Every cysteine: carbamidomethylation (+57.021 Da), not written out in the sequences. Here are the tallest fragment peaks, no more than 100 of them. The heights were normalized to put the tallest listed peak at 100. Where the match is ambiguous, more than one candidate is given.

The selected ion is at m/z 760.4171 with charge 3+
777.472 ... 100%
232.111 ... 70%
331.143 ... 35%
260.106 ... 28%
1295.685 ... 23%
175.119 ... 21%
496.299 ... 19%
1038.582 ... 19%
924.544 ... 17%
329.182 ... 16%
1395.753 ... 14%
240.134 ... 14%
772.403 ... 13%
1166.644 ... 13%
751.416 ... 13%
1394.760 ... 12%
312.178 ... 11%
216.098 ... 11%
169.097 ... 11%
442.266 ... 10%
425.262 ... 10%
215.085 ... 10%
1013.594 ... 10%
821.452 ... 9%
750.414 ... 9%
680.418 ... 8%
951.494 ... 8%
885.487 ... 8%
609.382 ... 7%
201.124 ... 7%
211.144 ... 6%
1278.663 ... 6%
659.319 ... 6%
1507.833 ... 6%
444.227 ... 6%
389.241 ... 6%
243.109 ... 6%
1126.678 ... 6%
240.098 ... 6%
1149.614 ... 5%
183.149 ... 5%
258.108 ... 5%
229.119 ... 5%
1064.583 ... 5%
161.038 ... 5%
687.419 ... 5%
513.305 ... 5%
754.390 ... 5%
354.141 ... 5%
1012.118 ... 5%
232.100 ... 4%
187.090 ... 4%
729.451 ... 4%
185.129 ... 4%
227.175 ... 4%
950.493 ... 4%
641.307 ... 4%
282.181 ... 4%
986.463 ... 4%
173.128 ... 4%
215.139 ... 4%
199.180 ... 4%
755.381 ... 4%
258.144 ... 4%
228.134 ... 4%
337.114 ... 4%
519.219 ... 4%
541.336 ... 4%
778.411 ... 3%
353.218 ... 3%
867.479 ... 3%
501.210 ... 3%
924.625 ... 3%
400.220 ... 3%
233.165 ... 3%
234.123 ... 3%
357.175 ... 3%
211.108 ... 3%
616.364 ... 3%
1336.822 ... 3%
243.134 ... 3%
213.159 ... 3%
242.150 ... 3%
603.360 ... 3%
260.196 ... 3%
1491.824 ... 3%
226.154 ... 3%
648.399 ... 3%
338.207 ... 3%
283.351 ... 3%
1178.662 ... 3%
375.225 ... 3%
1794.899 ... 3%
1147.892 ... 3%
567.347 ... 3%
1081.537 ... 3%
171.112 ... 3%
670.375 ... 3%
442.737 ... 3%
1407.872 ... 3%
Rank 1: CVALSQLLVEQNFPAIAIHR, 0.99
PTMs: only the fixed ones
Elemental formula: C102H167N29O28S
Calculated monoisotopic mass: 2278.2256 Da
Bond coverage: 17 of 19
Taxon: Dicentrarchus labrax
Measured neutral mass: 2278.229 Da
Residues the ladder does not order: C1-V2, S5-Q6
Ion assignments: 169.097 internal PA | 171.112 internal VA | 173.128 internal LS-CO | 175.119 y1 | 185.129 internal AL | 199.180 internal LL-CO | 201.124 internal LS | 211.108 internal VE-H2O | 213.159 internal LV | 216.098 internal SQ | 227.175 internal LL | 229.119 internal VE | 232.111 a2 | 240.098 internal EQ-H2O | 242.150 internal QL | 243.109 internal QN | 258.108 internal EQ | 260.106 b2 | 282.181 internal PAI | 312.178 y2 | 329.182 internal LSQ | 331.143 b3 | 353.218 internal PAIA | 357.175 internal VEQ | 389.241 y7++ | 400.220 internal ALSQ | 425.262 y3 | 442.266 internal LSQL | 444.227 b4 | 496.299 y4 | 519.219 internal EQNF | 603.360 internal PAIAIH | 609.382 y5 | 641.307 b6-H2O | 659.319 b6 | 680.418 y6 | 754.390 b7-H2O | 755.381 b7-NH3 | 772.403 b7 | 777.472 y7 | 867.479 b8-H2O | 885.487 b8 | 924.544 y8 | 1038.582 y9 | 1149.614 y10-NH3 | 1166.644 y10 | 1278.663 y11-NH3 | 1295.685 y11 | 1394.760 y12 | 1395.753 y12 13C | 1507.833 y13

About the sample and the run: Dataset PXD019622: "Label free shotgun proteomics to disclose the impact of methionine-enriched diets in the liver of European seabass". Organism: Dicentrarchus labrax. Conditions of this sample: material: liver; time: 85 days of feeding. Digested with trypsin. Recorded on Q Exactive.